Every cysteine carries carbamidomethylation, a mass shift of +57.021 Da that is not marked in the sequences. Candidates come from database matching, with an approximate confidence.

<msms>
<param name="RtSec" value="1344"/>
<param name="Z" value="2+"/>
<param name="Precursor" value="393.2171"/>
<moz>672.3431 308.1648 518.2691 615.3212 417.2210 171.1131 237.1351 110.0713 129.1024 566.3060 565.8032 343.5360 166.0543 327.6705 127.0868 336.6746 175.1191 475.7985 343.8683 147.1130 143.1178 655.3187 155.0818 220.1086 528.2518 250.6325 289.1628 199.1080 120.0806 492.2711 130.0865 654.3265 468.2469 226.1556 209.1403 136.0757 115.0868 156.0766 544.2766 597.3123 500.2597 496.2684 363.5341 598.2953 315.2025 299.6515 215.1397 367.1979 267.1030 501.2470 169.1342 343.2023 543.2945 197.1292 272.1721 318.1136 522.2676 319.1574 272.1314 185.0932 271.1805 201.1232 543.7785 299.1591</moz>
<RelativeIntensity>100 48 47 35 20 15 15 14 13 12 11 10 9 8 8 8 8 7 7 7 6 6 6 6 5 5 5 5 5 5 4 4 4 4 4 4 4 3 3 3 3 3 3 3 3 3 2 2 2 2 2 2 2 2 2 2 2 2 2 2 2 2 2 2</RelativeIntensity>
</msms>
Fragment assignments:
175.1191: y(1) +R
289.1628: y(2) +N
417.2210: y(3) +Q
518.2691: y(4) +T
615.3212: y(5) +P
308.1648: y(5)²⁺
672.3431: y(6) +G
336.6746: y(6)²⁺
171.1131: b(2) +IG
500.2597: y(4)-H2O
501.2470: y(4)-NH3
250.6325: y(4)-H2O²⁺
597.3123: y(5)-H2O
598.2953: y(5)-NH3
299.1591: y(5)-H2O²⁺
299.6515: y(5)-NH3²⁺
654.3265: y(6)-H2O
655.3187: y(6)-NH3
327.6705: y(6)-H2O²⁺
143.1178: a(2)
127.0868: GP-CO internal
155.0818: GP internal
199.1080: PT internal
Peptide candidates:
1) IGPTQNR - 99%
Modifications: none
Monoisotopic mass: 784.4192 Da
Precursor error: +0.6 ppm
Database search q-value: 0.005
Organism: Danio rerio
Observed mass: 784.420 Da
Stretches of unproven order: none

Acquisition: Organism of origin: Danio rerio. Sample details: material: gut; genotype: wild type. Proteins were digested with trypsin. Fragment spectra were generated by HCD and measured on Orbitrap Exploris 480.